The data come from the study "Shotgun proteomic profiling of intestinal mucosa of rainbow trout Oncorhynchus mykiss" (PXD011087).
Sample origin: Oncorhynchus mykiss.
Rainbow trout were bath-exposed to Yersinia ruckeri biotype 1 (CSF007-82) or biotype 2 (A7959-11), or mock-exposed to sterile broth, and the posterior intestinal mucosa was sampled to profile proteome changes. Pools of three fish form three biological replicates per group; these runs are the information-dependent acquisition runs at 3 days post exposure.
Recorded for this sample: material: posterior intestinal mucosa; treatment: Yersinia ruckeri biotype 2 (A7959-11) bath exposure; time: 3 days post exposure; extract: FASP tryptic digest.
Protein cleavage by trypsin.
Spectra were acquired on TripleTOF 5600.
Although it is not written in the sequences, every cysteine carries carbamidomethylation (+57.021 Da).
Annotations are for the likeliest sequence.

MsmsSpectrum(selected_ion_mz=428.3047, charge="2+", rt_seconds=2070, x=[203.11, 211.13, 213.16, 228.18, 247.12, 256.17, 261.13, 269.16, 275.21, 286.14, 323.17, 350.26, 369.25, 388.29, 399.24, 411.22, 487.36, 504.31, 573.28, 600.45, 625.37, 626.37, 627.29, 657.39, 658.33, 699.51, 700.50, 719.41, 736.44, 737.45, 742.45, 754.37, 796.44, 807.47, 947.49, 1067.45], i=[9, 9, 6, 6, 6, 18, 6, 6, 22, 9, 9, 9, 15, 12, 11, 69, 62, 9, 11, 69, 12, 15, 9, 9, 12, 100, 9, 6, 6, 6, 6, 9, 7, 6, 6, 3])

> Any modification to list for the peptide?
No, nothing to report.

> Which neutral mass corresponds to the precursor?
Subtract 1.00728 from the m/z and multiply the result by 2: 854.595 Da.

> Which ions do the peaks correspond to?
mz,ion
275.21,y2
388.29,y3
487.36,y4
600.45,y5
699.51,y6
350.26,y6^2
256.17,b3
369.25,b4
213.16,internal-VI

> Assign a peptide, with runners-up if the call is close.
1. GVVIVLKK	99%

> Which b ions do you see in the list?
b3 and b4.